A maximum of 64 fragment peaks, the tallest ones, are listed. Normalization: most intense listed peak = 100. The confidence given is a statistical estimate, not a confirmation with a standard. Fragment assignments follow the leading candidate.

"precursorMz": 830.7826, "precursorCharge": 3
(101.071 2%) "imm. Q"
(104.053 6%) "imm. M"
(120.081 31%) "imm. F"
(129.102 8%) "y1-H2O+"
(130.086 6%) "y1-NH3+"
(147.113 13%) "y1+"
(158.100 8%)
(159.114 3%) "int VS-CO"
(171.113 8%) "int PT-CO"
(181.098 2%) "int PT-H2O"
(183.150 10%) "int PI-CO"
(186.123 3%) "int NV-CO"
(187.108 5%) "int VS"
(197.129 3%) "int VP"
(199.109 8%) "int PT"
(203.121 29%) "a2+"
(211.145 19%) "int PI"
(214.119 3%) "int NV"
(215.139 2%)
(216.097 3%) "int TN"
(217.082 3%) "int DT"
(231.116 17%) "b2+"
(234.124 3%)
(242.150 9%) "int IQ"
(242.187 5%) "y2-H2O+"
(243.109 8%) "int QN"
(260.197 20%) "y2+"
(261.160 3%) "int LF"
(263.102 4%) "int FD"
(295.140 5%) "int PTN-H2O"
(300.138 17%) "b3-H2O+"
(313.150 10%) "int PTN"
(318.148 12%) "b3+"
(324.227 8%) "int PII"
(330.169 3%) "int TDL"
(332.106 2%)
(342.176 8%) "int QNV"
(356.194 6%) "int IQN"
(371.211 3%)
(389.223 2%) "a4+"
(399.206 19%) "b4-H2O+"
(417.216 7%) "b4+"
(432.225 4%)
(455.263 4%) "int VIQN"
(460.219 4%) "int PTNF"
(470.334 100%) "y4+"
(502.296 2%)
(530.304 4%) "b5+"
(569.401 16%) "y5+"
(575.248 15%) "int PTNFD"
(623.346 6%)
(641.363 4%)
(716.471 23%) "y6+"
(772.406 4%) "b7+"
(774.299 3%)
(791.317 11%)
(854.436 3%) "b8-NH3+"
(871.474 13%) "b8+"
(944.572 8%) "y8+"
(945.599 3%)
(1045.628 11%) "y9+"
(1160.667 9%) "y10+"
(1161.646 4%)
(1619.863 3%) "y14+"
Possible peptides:
- MVSVIQNVPTNFDTDLFVPIIK - confident, 99%
Modifications: none
Elemental formula: C115H184N26O33S
Monoisotopic mass: 2489.3240 Da
Precursor mass error: +0.8 ppm
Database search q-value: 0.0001
Species: Bacillus subtilis
Precursor neutral mass: 2489.326 Da
Order not shown by the fragments: M1-V2, Q6-N7, P9-F12, D15-L16, P19-I20

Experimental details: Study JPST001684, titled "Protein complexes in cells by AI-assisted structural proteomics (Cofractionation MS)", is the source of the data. The analysed material came from Bacillus subtilis subsp. subtilis str. 168. Recorded for this sample: strain: 168. The protease here was trypsin. The measurements were made on Q Exactive.